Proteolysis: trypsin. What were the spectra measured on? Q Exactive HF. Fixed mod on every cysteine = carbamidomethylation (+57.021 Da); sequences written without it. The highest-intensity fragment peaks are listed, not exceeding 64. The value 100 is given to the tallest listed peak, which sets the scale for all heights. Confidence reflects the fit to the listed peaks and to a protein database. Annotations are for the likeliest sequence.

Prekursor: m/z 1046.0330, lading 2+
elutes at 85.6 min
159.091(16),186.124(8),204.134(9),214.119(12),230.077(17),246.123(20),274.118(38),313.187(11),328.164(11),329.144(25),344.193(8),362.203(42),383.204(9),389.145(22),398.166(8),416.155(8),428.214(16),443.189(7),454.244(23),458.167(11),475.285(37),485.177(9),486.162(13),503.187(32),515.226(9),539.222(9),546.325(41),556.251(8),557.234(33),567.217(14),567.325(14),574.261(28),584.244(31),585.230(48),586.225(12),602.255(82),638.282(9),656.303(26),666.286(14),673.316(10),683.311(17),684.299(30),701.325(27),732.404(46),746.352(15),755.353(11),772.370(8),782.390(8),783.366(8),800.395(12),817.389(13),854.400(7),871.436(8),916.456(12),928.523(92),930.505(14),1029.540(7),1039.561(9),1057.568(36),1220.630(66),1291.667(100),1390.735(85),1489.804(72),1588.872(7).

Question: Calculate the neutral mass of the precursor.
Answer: With 1.00728 as the proton mass, (m/z − 1.00728) × 2 = 2090.051 Da.

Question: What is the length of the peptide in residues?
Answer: Residue count: 19.

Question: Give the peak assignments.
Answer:
y12: 1291.667
y9: 928.523
y13: 1390.735
b5: 602.255
y14: 1489.804
y11: 1220.630
b5-NH3: 585.230
y7: 732.404
y4: 362.203
y6: 546.325
b2: 274.118
y5: 475.285
y10: 1057.568
b4: 503.187
b5-H2O: 584.244
b6-NH3: 684.299
a5: 574.261
b6: 701.325
internal-DNV: 329.144
internal-PVWA: 454.244
b3: 389.145
a2: 246.123
internal-DN: 230.077
b6-H2O: 683.311
W immonium: 159.091
internal-DNVV: 428.214
internal-PVWAI: 567.325
b4-NH3: 486.162
b7: 800.395
internal-NV: 214.119
internal-NVV: 313.187
internal-WDNV: 515.226
y10-H2O: 1039.561
y2: 204.134
b4-H2O: 485.177
internal-PVW: 383.204
y2-H2O: 186.124
internal-WDN: 416.155
b8: 871.436
b7-NH3: 783.366
b7-H2O: 782.390
y4-H2O: 344.193
b8-NH3: 854.400
y15: 1588.872

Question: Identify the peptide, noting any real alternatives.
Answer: SWDNVVVAYEPVWAIGTGK (prob. 0.99)

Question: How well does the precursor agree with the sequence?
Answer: By calculation the m/z is 1046.0309, which means an error of +2.0 ppm.

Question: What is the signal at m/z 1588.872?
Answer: What appears at m/z 1588.872 is y15, namely the last 15 residues (VVVAYEPVWAIGTGK), charge 1+.